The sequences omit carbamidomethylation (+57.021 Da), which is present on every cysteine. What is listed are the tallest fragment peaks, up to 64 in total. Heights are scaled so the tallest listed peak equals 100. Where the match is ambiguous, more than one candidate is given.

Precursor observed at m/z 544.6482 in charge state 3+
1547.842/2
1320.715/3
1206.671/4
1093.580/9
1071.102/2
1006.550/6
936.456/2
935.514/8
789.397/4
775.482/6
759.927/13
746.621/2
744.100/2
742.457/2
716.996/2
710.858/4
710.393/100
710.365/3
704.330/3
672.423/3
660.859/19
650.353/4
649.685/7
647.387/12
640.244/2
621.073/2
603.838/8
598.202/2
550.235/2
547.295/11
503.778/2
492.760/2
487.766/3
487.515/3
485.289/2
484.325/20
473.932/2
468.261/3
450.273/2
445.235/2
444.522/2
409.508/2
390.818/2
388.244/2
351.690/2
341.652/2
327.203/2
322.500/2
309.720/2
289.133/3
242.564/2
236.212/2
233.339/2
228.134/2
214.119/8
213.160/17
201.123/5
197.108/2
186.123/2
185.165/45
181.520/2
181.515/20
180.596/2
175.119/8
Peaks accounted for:
175.119: y1
185.165: a2
186.123: internal VN-28
201.123: internal LS
213.160: b2
214.119: internal VN
228.134: internal NL
289.133: internal CK
327.203: internal VNL
388.244: y6^2
468.261: y7^2
473.932: y12^3
484.325: y4
503.778: y8^2
547.295: y9^2
603.838: y10^2
647.387: y5
660.859: y11^2
710.393: y12^2
759.927: y13^2
775.482: y6
935.514: y7
1006.550: y8
1093.580: y9
1206.671: y10
1320.715: y11
Top candidate: LVVNLSACKYPLVR, probability 99%
Monoisotopic mass: 1630.9229 Da
Error: -0.1 ppm
Share of listed intensity explained: 74%
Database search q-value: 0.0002
Protein: Uncharacterized protein (CHLRE_01g050451v5, A0A2K3E812)
Species: Chlamydomonas reinhardtii
Observed mass: 1630.923 Da
Order taken from the database: P11-V13

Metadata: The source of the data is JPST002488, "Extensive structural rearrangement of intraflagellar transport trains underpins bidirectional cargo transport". Species sampled: Chlamydomonas reinhardtii. Deciliated cilia cross-linked in situ with 1 mM DSSO, acetone precipitated, reduced, alkylated, digested with trypsin/LysC, C18 desalted, fractionated by Superdex 30 size exclusion chromatography; Orbitrap Eclipse LC-MS with FAIMS at several compensation voltages. The peptides come from proteins digested with trypsin. Acquisition instrument: Orbitrap Eclipse.